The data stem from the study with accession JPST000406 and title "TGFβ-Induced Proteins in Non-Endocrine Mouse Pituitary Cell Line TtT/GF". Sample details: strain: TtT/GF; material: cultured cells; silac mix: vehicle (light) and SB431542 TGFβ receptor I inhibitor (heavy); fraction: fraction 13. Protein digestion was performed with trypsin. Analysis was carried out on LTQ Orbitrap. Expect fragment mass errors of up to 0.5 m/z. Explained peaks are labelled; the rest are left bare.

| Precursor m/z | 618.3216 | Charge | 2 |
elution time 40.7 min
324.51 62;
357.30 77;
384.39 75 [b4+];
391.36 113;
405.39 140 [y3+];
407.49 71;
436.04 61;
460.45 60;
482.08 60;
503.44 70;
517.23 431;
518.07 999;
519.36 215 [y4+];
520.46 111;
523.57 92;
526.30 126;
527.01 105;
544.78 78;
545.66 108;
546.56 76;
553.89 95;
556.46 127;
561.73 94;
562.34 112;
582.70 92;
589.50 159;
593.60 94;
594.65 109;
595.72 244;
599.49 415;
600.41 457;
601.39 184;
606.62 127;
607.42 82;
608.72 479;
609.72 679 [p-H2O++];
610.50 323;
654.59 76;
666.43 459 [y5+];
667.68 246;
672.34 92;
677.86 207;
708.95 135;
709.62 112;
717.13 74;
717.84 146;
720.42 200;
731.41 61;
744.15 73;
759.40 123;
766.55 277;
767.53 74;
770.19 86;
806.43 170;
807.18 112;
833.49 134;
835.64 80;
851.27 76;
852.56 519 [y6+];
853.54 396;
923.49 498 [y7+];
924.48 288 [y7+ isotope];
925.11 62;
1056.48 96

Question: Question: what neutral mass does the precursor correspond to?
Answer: 1234.629 Da = 2 × (m/z − 1.00728).

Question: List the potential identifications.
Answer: LAQAWFNSHR(+6.02), secure

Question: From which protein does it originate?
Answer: PAT complex subunit CCDC47 (Ccdc47, Q9D024), residues 163 to 172.

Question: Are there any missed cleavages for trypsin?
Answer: None.

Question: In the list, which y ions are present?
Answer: y3, y4, y5, y6 and y7.